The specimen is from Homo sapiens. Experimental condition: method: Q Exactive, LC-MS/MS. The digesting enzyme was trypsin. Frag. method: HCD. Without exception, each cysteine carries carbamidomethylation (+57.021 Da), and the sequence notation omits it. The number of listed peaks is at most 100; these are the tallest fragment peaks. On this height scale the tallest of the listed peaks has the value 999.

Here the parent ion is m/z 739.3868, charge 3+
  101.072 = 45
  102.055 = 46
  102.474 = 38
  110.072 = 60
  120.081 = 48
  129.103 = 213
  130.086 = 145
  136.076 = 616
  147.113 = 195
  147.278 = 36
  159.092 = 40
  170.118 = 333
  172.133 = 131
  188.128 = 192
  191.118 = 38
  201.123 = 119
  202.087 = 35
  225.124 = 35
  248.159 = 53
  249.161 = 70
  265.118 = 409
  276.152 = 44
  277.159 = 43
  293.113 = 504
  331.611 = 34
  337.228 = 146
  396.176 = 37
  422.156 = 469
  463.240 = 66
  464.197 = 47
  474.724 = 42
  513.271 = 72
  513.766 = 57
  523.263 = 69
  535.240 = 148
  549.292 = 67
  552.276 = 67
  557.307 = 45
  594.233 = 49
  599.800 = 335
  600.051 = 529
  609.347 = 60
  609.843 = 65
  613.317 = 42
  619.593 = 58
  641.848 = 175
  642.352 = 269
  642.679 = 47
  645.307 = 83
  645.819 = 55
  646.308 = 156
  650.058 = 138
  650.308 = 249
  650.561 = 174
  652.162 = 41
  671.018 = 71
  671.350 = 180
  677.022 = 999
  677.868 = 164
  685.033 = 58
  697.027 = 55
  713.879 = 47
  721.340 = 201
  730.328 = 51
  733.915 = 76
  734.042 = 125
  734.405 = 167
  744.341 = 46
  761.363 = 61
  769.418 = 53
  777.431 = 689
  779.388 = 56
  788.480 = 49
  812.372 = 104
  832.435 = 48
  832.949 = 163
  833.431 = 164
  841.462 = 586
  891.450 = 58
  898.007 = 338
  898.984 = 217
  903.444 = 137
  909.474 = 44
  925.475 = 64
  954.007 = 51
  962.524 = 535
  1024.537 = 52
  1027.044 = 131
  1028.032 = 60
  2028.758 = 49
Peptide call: YEELQSLAGKHGDDLRRTK
Probability: 0.99
PTMs: none | Theoretical neutral mass: 2215.1345 Da | Matched intensity: 48% | Bond coverage: 12 of 18 | Source protein: Keratin, type II cytoskeletal 8 (KRT8, P05787) | Location: 286-304 | Taxon: Homo sapiens | Neutral mass: 2215.139 Da | Order not fixed by the main ion series: L7-A8, G9-K10, H11-D13, L15-R17
Explained peaks: immonium Q (101.072), immonium E (102.055), immonium H (110.072), y1-H2O+ (129.103), y1-NH3+ (130.086), immonium Y (136.076), y1+ (147.113), internal-SL (201.123), y2+ (248.159), a2+ (265.118), b2+ (293.113), y5++ (337.228), b3+ (422.156), b4+ (535.240), y9++ (549.292), y11++ (641.848), y11++ isotope (642.352), y18+++ (685.033), y13++ (733.915), y14++ (777.431), y6+ (788.480), y15-NH3++ (832.949), y15++ (841.462), y16++ (898.007), y17-NH3++ (954.007), y17++ (962.524), y18++ (1027.044)